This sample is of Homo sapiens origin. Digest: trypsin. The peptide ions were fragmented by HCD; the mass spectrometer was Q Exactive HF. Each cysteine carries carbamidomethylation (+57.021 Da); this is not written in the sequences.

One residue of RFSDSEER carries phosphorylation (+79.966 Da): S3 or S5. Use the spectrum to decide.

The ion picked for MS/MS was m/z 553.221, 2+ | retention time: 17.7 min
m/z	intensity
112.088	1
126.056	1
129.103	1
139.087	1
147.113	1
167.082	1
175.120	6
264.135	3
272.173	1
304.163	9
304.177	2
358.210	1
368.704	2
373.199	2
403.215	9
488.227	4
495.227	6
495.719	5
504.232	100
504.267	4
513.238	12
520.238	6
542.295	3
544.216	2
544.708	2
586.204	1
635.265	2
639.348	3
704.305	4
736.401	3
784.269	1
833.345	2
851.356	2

So it is S3: RFS(+79.97)DSEER. Checked against y4 at 520.238, b4 at 586.204 and y5 at 635.265: S3 fits, no fit for S5.

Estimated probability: 0.99
Explained peaks: 112.088: imm(R-NH3), 175.120: y1, 304.163: y2, 304.177: b2, 373.199: b3-H3PO4, 488.227: b4-H3PO4, 504.232: prec-H3PO4++, 520.238: y4, 544.216: prec-H2O++, 544.708: prec-NH3++, 586.204: b4, 635.265: y5, 704.305: b6-H3PO4, 784.269: b6-H2O, 833.345: b7-H3PO4, 851.356: y7-H3PO4